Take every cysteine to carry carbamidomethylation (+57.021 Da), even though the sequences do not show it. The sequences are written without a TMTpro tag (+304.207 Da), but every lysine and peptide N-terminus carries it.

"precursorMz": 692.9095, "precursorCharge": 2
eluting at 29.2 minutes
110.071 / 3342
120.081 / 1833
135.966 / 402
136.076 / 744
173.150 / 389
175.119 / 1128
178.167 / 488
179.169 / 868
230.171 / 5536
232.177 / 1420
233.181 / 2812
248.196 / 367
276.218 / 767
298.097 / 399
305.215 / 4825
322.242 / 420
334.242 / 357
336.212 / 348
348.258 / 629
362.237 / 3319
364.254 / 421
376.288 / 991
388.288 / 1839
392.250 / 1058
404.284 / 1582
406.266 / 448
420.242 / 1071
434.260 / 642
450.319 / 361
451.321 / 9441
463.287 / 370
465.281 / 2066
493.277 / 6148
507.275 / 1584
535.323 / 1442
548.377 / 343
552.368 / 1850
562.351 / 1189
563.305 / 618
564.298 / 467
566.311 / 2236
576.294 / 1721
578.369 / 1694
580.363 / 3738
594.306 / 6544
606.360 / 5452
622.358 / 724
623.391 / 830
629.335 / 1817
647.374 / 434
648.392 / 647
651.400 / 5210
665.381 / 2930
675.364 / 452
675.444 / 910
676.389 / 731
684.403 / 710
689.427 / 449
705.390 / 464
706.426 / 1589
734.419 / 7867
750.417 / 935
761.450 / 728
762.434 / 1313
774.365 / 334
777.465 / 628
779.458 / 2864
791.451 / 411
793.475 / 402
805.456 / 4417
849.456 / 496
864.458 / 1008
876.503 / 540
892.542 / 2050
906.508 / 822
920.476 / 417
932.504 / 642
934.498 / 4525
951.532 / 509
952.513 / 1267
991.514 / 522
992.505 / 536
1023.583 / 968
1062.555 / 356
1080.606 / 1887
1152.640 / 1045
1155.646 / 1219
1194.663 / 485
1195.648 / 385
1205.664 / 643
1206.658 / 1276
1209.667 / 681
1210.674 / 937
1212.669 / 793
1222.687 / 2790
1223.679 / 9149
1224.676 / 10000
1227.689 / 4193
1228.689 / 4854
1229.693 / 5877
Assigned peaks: 451.321 y_1, 580.363 y_2, 651.400 y_3, 779.458 y_4, 892.542 y_5, 1023.583 y_6, 362.237 b_1, 493.277 b_2, 606.360 b_3, 734.419 b_4, 805.456 b_5, 934.498 b_6, 562.351 y_2-H2O, 761.450 y_4-H2O, 762.434 y_4-NH3, 334.242 a_1, 465.281 a_2, 578.369 a_3, 706.426 a_4, 777.465 a_5, 906.508 a_6, 684.403 precursor-NH3^2, 305.215 whole tag
Sequence: GMLQAEK
Probability correct: 0.99
Modified residues: only the fixed ones
Elemental formula: C48[13C]14H107N11[15N]4O17S
Precursor mass error: +0.2 ppm
Explained intensity: 39%
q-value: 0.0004
Order taken from the database: none

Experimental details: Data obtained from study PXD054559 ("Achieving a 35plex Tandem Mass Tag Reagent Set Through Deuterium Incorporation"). The material is from Homo sapiens. Sample details: material: cells. enzyme=trypsin. Fragmentation by HCD.